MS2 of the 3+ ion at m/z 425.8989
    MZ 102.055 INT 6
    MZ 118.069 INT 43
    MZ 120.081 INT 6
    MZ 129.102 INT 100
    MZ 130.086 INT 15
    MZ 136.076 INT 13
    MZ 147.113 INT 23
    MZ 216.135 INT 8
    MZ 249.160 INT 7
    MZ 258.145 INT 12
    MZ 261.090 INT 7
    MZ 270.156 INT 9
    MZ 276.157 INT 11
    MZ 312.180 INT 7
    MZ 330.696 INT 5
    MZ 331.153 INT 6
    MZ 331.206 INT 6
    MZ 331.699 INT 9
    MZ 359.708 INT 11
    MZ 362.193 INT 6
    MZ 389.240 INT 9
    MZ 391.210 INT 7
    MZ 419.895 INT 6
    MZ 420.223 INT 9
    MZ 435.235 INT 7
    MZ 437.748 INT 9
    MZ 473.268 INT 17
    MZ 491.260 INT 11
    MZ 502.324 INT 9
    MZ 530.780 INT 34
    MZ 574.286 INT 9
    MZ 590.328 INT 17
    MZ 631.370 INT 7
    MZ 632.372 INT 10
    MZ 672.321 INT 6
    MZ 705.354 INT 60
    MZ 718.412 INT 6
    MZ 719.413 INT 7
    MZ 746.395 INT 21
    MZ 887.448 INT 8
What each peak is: 147.11 -> y1+; 276.16 -> y2+; 389.24 -> y3+; 502.32 -> y4+; 631.37 -> y5+; 746.40 -> y6+; 437.75 -> y7++; 473.27 -> y8++; 530.78 -> y9++; 216.14 -> b2+; 887.45 -> b8+; 129.10 -> y1-H2O+; 130.09 -> y1-NH3+; 258.15 -> y2-H2O+; 419.90 -> precursor-H2O+++; 420.22 -> precursor-NH3+++; 102.06 -> imm E
Candidate peptides:
#1 SKDAKDELIEK - confident
Modifications: none
Intensity explained: 53%
Bond coverage: 9 of 10
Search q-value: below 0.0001
Protein: Triphosphoribosyl-dephospho-CoA synthetase related protein (MMP0213, Q6M0Q6)
Residues: 147-157
Taxon: Methanococcus maripaludis

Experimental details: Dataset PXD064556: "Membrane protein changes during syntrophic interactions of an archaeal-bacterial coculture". Organisms in this study: Nitratidesulfovibrio vulgaris str. Hildenborough and Methanococcus maripaludis S2. Recorded for this sample: treatment: monoculture; material: whole cells; medium: CCMA medium, anaerobic, 37 °C; time: stationary phase. Protease used: trypsin. The fragmentation method was HCD, and the measurements were made on Orbitrap Exploris 480.